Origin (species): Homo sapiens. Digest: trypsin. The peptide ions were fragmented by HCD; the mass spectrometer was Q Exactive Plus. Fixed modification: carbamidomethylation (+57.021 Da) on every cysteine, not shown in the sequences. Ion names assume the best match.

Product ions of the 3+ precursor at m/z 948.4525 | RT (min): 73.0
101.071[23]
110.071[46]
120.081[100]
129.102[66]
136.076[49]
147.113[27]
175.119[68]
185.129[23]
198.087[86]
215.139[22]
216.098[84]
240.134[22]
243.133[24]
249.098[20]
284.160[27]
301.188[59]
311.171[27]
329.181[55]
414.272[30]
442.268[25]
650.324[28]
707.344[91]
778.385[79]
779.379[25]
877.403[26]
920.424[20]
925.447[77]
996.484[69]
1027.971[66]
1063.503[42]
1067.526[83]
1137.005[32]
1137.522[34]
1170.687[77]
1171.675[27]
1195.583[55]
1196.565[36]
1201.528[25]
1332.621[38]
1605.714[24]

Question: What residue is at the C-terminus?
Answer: Arginine, symbol R.

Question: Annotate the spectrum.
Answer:
imm. Q	101.071
imm. H	110.071
imm. F	120.081
imm. Y	136.076
y_1	175.119
internal AL	185.129
b_3-H2O	198.087
internal LE-CO	215.139
b_3	216.098
internal LE	243.133
a_4	301.188
b_4-H2O	311.171
b_4	329.181
a_5	414.272
b_5	442.268
y_6	650.324
y_7	707.344
y_8	778.385
y_18^2	920.424
y_9	925.447
y_10	996.484
y_21^2	1027.971
y_22^2	1063.503
y_11	1067.526
y_23^2	1137.005
b_24-NH3^2	1137.522
y_12	1195.583
y_24^2	1201.528
y_13	1332.621
y_16	1605.714

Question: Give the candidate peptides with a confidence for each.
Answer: GSALLEFAGGTSFGSEHQAAFAGPSGAYR
Conf.: 0.99

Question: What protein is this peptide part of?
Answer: Zinc finger protein 316 (ZNF316, A6NFI3), residues 972 to 1000.

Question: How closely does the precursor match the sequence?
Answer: The calculated value is m/z 948.4510, and the resulting error is +1.6 ppm.